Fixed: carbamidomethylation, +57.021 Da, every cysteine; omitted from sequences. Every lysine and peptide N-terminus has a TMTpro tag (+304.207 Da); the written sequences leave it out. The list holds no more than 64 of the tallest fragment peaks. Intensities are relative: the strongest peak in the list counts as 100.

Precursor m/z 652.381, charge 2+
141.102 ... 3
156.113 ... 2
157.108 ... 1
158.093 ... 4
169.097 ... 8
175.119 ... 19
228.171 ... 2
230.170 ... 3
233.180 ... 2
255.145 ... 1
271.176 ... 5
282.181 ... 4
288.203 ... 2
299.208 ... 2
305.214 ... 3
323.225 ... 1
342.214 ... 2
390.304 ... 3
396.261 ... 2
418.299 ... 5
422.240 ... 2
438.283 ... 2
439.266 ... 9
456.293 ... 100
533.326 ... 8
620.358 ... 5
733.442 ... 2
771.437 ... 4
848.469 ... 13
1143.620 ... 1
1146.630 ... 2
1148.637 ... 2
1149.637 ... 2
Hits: {"LDSIDPALR": "high"}
Elemental formula: C51[13C]7H99N13[15N]2O18; Matched intensity: 89%; Bonds covered: 7 of 8; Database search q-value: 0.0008; Order not fixed by the main ion series: P6-A7
Labelled peaks:
141.102 ... 3 (internal PA-CO)
156.113 ... 2 (?)
157.108 ... 1 (y1-H2O+)
158.093 ... 4 (y1-NH3+)
169.097 ... 8 (internal PA)
175.119 ... 19 (y1+)
228.171 ... 2 (?)
230.170 ... 3 (?)
233.180 ... 2 (?)
255.145 ... 1 (?)
271.176 ... 5 (y2-NH3+)
282.181 ... 4 (internal PAL)
288.203 ... 2 (y2+)
299.208 ... 2 (?)
305.214 ... 3 (whole tag)
323.225 ... 1 (?)
342.214 ... 2 (y3-NH3+)
390.304 ... 3 (a1+)
396.261 ... 2 (?)
418.299 ... 5 (b1+)
422.240 ... 2 (?)
438.283 ... 2 (y4-H2O+)
439.266 ... 9 (y4-NH3+)
456.293 ... 100 (y4+)
533.326 ... 8 (b2+)
620.358 ... 5 (b3+)
733.442 ... 2 (b4+)
771.437 ... 4 (y7+)
848.469 ... 13 (b5+)
1143.620 ... 1 (?)
1146.630 ... 2 (?)
1148.637 ... 2 (?)
1149.637 ... 2 (?)

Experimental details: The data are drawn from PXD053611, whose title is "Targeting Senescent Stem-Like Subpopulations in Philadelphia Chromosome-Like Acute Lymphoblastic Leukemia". The sample was prepared from Mus musculus. Conditions of this sample: run type: fraction series; material: leukemia cells from xenograft; health: CRLF2-rearranged Ph-like B-cell acute lymphoblastic leukemia; treatment: ruxolitinib in vivo; extract: TiO2 phosphopeptide enrichment; mixed channels: ruxolitinib 0, 3, 7, 28, 56 days in two xenograft models; fraction: 19. The proteins were cleaved with trypsin. MS2 spectra: HCD, acquired on Q Exactive HF.